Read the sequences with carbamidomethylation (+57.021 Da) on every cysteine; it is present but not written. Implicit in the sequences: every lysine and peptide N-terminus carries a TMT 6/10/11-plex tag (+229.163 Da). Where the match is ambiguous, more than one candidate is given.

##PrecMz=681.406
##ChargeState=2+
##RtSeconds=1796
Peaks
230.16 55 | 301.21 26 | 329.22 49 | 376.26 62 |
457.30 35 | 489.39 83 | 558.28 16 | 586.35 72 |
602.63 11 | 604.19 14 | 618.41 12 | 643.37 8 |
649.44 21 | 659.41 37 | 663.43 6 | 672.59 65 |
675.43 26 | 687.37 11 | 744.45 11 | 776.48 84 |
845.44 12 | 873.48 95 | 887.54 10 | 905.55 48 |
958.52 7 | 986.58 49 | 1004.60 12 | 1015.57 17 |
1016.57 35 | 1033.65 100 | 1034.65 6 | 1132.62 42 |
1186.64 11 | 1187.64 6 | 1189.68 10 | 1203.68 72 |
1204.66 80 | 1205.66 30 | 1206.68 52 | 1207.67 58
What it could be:
1. VQETGEIK, probability 0.99
PTMs: only the fixed ones | Formula: C54[13C]8H106N12[15N]2O19 | Calculated monoisotopic mass: 1360.7968 Da | Backbone bonds with an ion: 7 of 7 | Source protein: Intermembrane lipid transfer protein VPS13C (VPS13C, Q709C8) | Organism: Homo sapiens | Residues the ladder does not order: none
Matched peaks: {"301.21": "a1", "329.22": "b1", "376.26": "y1", "457.30": "b2", "489.39": "y2", "558.28": "a3", "586.35": "b3", "618.41": "y3", "672.59": "prec-H2O²⁺", "675.43": "y4", "687.37": "b4", "744.45": "b5", "776.48": "y5", "845.44": "a6", "873.48": "b6", "887.54": "y6-H2O", "905.55": "y6", "958.52": "a7", "986.58": "b7", "1015.57": "y7-H2O", "1033.65": "y7", "1034.65": "y7 M+1"}

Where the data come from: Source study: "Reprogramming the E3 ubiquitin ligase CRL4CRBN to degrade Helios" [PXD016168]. Origin (species): Homo sapiens. Peptides were generated by digestion with trypsin. Fragmentation: CID; instrument: Orbitrap Fusion Lumos. The fragment scans are low resolution (about ±0.5 m/z).